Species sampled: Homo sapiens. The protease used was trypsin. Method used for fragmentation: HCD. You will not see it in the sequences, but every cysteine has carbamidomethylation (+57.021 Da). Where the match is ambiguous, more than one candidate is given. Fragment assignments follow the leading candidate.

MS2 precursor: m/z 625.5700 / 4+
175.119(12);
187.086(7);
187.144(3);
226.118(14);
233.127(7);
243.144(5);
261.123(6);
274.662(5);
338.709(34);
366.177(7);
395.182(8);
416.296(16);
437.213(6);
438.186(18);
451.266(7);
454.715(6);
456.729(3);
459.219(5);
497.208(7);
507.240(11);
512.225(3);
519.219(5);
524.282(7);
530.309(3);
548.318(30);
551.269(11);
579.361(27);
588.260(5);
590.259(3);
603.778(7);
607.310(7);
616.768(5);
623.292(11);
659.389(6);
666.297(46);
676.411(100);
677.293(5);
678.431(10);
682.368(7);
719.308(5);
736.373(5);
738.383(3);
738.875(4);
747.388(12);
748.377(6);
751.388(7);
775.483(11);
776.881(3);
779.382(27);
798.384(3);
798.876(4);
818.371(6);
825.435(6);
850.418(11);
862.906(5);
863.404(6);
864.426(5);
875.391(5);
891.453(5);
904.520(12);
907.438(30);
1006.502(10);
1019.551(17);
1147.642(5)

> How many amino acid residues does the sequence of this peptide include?
21 residues long.

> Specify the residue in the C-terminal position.
K = lysine.

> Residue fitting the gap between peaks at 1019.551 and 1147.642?
Peak-to-peak difference 128.091; matches lysine (K), residue mass 128.095.

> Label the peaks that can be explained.
y3 +LRK 416.30 | y4 +Y 579.36 | y5 +P 676.41 | y5 2+ 338.71 | y6 +V 775.48 | y7 +E 904.52 | y8 +D 1019.55 | y9 +K 1147.64 | y12 2+ +MTN 747.39 | y14 2+ +GV 825.44 | b3 +(+43.01)-WAH 438.19 | b4 +L 551.27 | b5 +D 666.30 | b6 +I 779.38 | b7 +A 850.42 | b8 +G 907.44 | b9 +V 1006.50 | b14 2+ 798.38 | b15 2+ +E 862.91 | y5-NH3 659.39 | y12-H2O 2+ 738.38 | y12-NH3 2+ 738.88 | a6 751.39 | internal-PY-CO 233.13 | internal-NK 243.14 | internal-PY 261.12 | internal-HLD 366.18 | internal-AHLD 437.21 | internal-TNKD 459.22 | internal-PYLR 530.31 | b15 2+ iso1 863.40

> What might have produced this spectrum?
1) (+43.01)-WAHLDIAGVMTNKDEVPYLRK (confidence 0.90)

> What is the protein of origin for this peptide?
Cytosol aminopeptidase (LAP3, P28838), residues 477 to 497.

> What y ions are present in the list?
y3, y4, y5, y6, y7, y8, y9, y12 and y14.

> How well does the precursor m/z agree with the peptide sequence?
Taking 625.5758 as the calculated m/z, the error equals -9.2 ppm.

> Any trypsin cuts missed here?
2, located after K13 and R20.